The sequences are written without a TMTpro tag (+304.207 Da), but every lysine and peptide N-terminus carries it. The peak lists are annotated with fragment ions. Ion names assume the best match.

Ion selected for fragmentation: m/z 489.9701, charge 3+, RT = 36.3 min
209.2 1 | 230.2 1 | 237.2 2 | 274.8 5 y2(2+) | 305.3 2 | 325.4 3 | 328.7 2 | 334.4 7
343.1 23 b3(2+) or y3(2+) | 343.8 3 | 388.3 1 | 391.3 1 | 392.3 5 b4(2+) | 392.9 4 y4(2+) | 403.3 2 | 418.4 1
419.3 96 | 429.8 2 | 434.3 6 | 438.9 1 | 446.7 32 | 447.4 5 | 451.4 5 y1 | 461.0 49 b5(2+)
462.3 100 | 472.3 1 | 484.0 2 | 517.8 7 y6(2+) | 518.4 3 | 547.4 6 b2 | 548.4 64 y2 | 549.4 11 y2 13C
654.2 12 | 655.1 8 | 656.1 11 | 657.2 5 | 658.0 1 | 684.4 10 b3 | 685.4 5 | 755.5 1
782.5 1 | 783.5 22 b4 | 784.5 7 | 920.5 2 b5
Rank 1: EIHVHPK, firm
Calculated monoisotopic mass: 1466.8855 Da | Bond coverage: 6 of 6 | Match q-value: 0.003 | Observed mass: 1466.888 Da

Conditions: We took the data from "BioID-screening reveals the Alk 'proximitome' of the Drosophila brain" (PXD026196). Biological source: Drosophila melanogaster. Recorded for this sample: material: larval brain; extract: streptavidin pull-down of biotinylated proteins. The enzyme used for digestion was trypsin. The spectra come from Orbitrap Fusion Lumos, and fragmentation was by CID. Expect fragment mass errors of up to 0.5 m/z.